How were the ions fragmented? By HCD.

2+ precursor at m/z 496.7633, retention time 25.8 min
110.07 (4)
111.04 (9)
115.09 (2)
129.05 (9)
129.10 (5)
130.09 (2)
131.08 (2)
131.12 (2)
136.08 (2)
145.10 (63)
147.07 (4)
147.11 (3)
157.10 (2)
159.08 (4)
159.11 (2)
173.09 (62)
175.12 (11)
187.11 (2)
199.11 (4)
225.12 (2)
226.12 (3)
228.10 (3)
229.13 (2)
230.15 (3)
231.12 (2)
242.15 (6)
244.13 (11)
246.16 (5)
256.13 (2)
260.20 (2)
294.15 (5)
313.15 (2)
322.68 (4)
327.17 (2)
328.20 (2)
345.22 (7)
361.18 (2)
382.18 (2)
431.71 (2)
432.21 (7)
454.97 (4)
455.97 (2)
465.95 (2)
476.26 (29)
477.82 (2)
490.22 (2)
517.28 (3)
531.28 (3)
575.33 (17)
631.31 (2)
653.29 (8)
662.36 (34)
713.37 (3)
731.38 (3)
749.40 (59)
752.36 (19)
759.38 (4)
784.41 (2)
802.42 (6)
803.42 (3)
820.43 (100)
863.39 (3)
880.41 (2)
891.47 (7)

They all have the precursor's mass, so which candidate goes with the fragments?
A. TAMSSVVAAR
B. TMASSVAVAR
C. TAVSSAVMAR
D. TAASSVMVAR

Selected: D, TAASSVMVAR. How many b and y ions does each candidate match? 5 for A, 4 for B, 7 for C and 11 for D.

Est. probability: 99%
Matched peaks: 175.12 is y1 +R; 246.16 is y2 +A; 345.22 is y3 +V; 476.26 is y4 +M; 575.33 is y5 +V; 662.36 is y6 +S; 749.40 is y7 +S; 820.43 is y8 +A; 891.47 is y9 +A; 173.09 is b2 +TA; 244.13 is b3 +A; 229.13 is y2-NH3; 328.20 is y3-NH3; 322.68 is y6-H2O^2; 731.38 is y7-H2O; 802.42 is y8-H2O; 226.12 is b3-H2O; 313.15 is b4-H2O; 145.10 is a2; 131.08 is int. AS-CO; 159.08 is int. AS; 159.11 is int. SV-CO; 187.11 is int. SV; 231.12 is int. VM